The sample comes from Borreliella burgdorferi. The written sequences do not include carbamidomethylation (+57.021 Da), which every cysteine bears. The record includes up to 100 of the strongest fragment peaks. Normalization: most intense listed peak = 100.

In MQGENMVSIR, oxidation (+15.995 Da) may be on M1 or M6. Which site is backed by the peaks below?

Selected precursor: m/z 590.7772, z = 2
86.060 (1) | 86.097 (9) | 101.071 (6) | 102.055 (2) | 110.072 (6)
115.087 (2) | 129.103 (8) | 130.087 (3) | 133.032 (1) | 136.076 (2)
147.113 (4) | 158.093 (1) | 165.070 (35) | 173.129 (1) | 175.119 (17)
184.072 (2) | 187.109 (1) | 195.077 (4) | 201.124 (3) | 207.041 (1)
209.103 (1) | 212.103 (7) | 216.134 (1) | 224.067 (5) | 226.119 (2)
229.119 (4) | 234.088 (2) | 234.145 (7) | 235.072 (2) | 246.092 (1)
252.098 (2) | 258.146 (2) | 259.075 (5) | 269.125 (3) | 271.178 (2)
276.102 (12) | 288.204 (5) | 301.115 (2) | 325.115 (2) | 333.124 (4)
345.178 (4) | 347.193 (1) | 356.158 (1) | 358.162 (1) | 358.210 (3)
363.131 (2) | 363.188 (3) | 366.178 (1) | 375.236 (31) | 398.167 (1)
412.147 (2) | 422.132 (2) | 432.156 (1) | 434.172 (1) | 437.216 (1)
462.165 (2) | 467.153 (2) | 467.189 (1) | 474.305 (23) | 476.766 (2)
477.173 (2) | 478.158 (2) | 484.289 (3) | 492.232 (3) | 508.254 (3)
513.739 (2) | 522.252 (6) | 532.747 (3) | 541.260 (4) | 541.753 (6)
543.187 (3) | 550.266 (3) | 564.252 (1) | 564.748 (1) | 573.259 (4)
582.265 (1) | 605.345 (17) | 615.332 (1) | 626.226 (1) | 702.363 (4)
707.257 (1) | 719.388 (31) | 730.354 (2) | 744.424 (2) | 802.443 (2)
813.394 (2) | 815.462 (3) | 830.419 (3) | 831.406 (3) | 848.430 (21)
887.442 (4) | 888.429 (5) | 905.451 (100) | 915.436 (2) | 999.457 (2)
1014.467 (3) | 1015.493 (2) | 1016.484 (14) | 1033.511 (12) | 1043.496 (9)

The position is M1, as in M(ox)QGENMVSIR. The ions y6 at 719.388, y7 at 848.430 and y8 at 905.451 fit M1 and not M6.

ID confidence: very high, 99%
Identified fragments:
175.12: y1
288.20: y2
375.24: y3
474.31: y4
605.35: y5
719.39: y6
848.43: y7
905.45: y8
1033.51: y9
276.10: b2
333.12: b3
462.17: b4
707.26: b6
158.09: y1-NH3
271.18: y2-NH3
358.21: y3-NH3
702.36: y6-NH3
830.42: y7-H2O
831.41: y7-NH3
887.44: y8-H2O
888.43: y8-NH3
1015.49: y9-H2O
1016.48: y9-NH3
508.25: y9-H2O++
212.10: b2-CH4SO
259.08: b2-NH3
269.13: b3-CH4SO
398.17: b4-CH4SO
434.17: a4
582.27: precursor-NH3++
173.13: int SI-CO
187.11: int VS
201.12: int SI
246.09: int NM
301.12: int GEN
432.16: int GENM
86.10: immonium L/I
101.07: immonium Q
102.06: immonium E